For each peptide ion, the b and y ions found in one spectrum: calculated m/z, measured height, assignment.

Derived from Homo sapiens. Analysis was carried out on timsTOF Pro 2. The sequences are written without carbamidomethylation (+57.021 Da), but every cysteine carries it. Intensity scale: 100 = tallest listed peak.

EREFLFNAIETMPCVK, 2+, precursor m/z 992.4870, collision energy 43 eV
503.265  98.3 <y4>
634.305  43.1 <y5>
675.346  32.8 <b5>
735.353  32.8 <y6>
822.414  37.1 <b6>
864.395  36.2 <y7>
936.457  50.9 <b7>
1007.495  7.8 <b8>
1120.579  100.0 <b9>
1162.559  28.4 <y10>
1249.621  71.5 <b10>
1481.709  7.8 <b12>

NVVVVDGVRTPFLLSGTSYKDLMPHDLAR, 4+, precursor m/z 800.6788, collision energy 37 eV
359.240  36.5 <y3>
412.255  87.3 <b4>
511.324  77.8 <b5>
534.269  49.2 <y9^2>
708.379  49.2 <y6>
839.419  73.0 <y7>
921.510  63.5 <b18^2>
1032.533  100.0 <y18^2>
1067.530  44.4 <y9>

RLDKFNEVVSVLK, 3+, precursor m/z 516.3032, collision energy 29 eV
260.197  81.4 <y2>
270.192  27.9 <b2>
330.695  72.7 <b5^2>
385.219  49.7 <b3>
387.716  26.2 <b6^2>
446.297  51.4 <y4>
452.238  74.3 <b7^2>
501.772  74.9 <b8^2>
513.314  100.0 <b4>
545.366  41.5 <y5>
551.306  70.5 <b9^2>
594.822  89.1 <b10^2>
639.359  32.3 <y11^2>
644.356  27.3 <b11^2>
644.434  69.9 <y6>
660.383  59.6 <b5>
773.477  33.3 <y7>
774.426  36.6 <b6>
887.520  37.7 <y8>
903.468  21.9 <b7>
1002.537  29.0 <b8>
1101.605  20.2 <b9>
1188.637  22.4 <b10>
1287.706  12.0 <b11>

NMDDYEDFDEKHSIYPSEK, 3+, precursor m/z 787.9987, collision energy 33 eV
361.118  36.6 <b3>
460.240  100.0 <y4>
476.145  35.2 <b4>
480.743  24.9 <y8^2>
609.312  35.2 <y10^2>
623.304  11.7 <y5>
639.208  25.8 <b5>
736.388  18.3 <y6>
740.359  32.4 <y12^2>
768.250  11.3 <b6>
797.873  59.1 <y13^2>
823.420  13.1 <y7>
862.394  29.6 <y14^2>
883.277  23.5 <b7>
943.926  40.4 <y15^2>
960.479  32.9 <y8>
1001.439  37.1 <y16^2>
1030.346  31.4 <b8>
1058.953  83.1 <y17^2>
1108.442  22.1 <b18^2>
1124.473  32.9 <y18^2>
1274.415  10.3 <b10>
1594.738  5.2 <y13>

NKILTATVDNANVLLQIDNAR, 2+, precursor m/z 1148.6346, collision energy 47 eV
356.229  92.7 <b3>
360.199  69.5 <y3>
469.313  61.0 <b4>
475.226  58.5 <y4>
570.361  62.2 <b5>
641.398  86.6 <b6>
716.369  47.6 <y6>
742.446  100.0 <b7>
829.453  40.2 <y7>
841.514  45.1 <b8>
942.537  28.1 <y8>
1141.621  23.2 <b11>
1354.733  57.3 <b13>
1455.755  25.6 <y13>
1655.871  23.2 <y15>

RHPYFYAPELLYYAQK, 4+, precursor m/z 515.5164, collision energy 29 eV
277.645  45.0 <b4^2>
294.167  30.8 <b2>
346.208  39.0 <y3>
351.180  40.6 <b5^2>
432.711  40.1 <b6^2>
468.230  50.0 <b7^2>
509.272  57.7 <y4>
516.756  57.7 <b8^2>
554.283  61.5 <b4>
581.277  4.9 <b9^2>
672.335  100.0 <y5>
701.352  97.8 <b5>
785.419  16.5 <y6>
857.425  23.6 <b13^2>
864.415  39.0 <b6>
898.503  13.2 <y7>
935.452  34.6 <b7>
1027.546  27.5 <y8>
1161.548  6.0 <b9>

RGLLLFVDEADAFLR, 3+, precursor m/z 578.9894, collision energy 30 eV
350.729  87.3 <b6^2>
435.271  100.0 <y3>
440.298  14.8 <b4>
506.309  45.8 <y4>
553.382  62.7 <b5>
621.336  35.9 <y5>
692.373  55.6 <y6>
700.450  38.7 <b6>
799.519  16.2 <b7>
821.415  41.6 <y7>
914.546  24.6 <b8>
936.442  28.2 <y8>
1035.510  29.6 <y9>
1043.588  39.4 <b9>

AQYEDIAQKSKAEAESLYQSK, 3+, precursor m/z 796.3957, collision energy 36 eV
200.103  34.9 <b2>
234.145  33.3 <y2>
362.203  27.4 <y3>
363.166  30.1 <b3>
492.209  32.3 <b4>
525.267  32.3 <y4>
563.275  36.0 <y10^2>
607.236  5.9 <b5>
627.322  65.6 <y11^2>
631.822  57.5 <b11^2>
638.351  18.3 <y5>
667.341  63.4 <b12^2>
670.838  54.3 <y12^2>
720.320  37.6 <b6>
725.383  100.0 <y6>
731.862  34.9 <b13^2>
767.381  44.1 <b14^2>
791.357  40.9 <b7>
798.915  52.1 <y14^2>
831.902  19.4 <b15^2>
834.434  51.1 <y15^2>
854.425  5.4 <y7>
875.418  26.9 <b16^2>
890.976  44.6 <y16^2>
919.416  10.8 <b8>
925.463  24.2 <y8>
931.960  30.6 <b17^2>
948.489  36.5 <y17^2>
1013.010  60.7 <y18^2>
1013.492  37.1 <b18^2>
1054.505  44.1 <y9>
1094.542  73.6 <y19^2>
1125.542  14.5 <y10>
1253.637  28.0 <y11>
1340.669  36.5 <y12>